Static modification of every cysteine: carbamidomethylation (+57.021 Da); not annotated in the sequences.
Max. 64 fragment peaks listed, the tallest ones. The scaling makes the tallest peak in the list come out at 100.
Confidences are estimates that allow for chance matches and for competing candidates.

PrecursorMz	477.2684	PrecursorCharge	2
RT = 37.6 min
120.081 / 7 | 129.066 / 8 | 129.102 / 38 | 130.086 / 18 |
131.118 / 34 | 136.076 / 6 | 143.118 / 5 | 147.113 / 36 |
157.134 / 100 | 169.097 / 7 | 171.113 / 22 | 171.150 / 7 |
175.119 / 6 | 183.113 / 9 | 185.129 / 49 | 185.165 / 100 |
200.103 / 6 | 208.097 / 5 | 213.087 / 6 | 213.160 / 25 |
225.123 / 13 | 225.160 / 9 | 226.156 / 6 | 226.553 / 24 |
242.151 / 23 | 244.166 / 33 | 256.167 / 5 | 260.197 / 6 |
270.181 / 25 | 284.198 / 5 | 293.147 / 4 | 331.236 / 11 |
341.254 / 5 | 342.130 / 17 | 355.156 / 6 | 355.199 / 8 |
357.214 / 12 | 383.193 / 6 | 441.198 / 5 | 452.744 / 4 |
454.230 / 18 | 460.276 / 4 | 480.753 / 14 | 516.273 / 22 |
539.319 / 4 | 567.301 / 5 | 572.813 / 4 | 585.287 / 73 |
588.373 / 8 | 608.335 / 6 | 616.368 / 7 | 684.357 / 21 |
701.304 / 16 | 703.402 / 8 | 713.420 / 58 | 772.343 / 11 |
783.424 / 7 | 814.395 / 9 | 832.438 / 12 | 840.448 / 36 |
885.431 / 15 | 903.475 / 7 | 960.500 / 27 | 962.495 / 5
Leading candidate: IGVVPDEPK (prob. 99%)
Mods: none; Cleavages seen: 6 of 8; Organism: Fervidobacterium pennivorans; Measured neutral mass: 952.522 Da; Order not shown by the fragments: P5-E7
What each peak is: y1 at 147.113, y2 at 244.166, y5 at 585.287, y5^2 at 293.147, y6 at 684.357, y7 at 783.424, y8 at 840.448, b2 at 171.113, b3 at 270.181, y1-H2O at 129.102, y1-NH3 at 130.086, y2-H2O at 226.156, y3-H2O at 355.199, a2 at 143.118, int. GVV at 256.167, int. PDE at 342.130, int. VPDE at 441.198
Further peaks fit a co-eluting peptide: VIAIAGAEDKEAIK (3+), giving b2 at 213.160, y2 at 260.197, b3 at 284.198, y3 at 331.236, y4 at 460.276, y5 at 588.373, y6 at 703.402, y7 at 832.438, y8 at 903.475, y9 at 960.500

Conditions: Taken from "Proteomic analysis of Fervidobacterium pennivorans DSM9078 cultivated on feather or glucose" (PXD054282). The sample was obtained from Fervidobacterium pennivorans DSM 9078. Sample conditions: strain: DSM 9078; genome: CP003260. The digest was prepared with trypsin. Mass spectrometer used: Orbitrap Exploris 480.